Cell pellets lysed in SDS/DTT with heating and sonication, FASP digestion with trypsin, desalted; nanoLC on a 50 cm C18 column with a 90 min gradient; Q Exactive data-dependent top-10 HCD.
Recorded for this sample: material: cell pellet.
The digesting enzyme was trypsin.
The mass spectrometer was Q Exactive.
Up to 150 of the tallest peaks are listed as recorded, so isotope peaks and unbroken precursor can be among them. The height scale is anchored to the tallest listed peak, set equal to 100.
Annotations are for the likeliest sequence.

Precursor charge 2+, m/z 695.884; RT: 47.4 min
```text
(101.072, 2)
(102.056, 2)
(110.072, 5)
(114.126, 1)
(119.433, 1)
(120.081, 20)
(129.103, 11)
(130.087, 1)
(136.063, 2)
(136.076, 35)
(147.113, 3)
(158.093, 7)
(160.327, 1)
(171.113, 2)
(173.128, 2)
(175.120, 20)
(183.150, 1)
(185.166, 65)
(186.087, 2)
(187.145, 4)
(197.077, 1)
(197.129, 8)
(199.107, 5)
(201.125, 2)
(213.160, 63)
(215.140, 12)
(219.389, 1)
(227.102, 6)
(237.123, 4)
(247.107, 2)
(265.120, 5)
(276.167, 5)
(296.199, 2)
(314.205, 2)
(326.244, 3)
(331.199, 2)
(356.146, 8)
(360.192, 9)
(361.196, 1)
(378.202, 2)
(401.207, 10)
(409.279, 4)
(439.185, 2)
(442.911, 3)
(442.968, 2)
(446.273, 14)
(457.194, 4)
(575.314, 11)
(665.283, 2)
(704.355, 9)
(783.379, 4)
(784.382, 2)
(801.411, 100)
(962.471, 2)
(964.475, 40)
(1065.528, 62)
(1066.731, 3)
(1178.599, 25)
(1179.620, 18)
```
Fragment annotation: 175.120: y1, 446.273: y4, 575.314: y5, 704.355: y6, 801.411: y7, 401.207: y7 2+, 964.475: y8, 1065.528: y9, 1178.599: y10, 213.160: b2, 326.244: b3, 158.093: y1-NH3, 409.279: b4-H2O, 185.166: a2, 171.113: internal AV, 187.145: internal IT-CO, 197.129: internal IT-H2O, 199.107: internal PE-CO, 215.140: internal IT, 227.102: internal PE, 237.123: internal TY-CO, 247.107: internal TY-H2O, 265.120: internal TY, 296.199: internal VIT-H2O, 314.205: internal VIT, 356.146: internal PEE, 360.192: internal ITY-H2O, 378.202: internal ITY, 457.194: internal PEET, 102.056: imm E, 136.076: imm Y, 361.196: internal ITY-H2O isotope
What it could be: {"IVITYPEETAVR": "99%"}
Modified residues: none; Calculated mass: 1389.7504 Da; Matched intensity: 84%; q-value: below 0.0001; Measured neutral mass: 1389.753 Da; Order taken from the database: I1-V2, T9-V11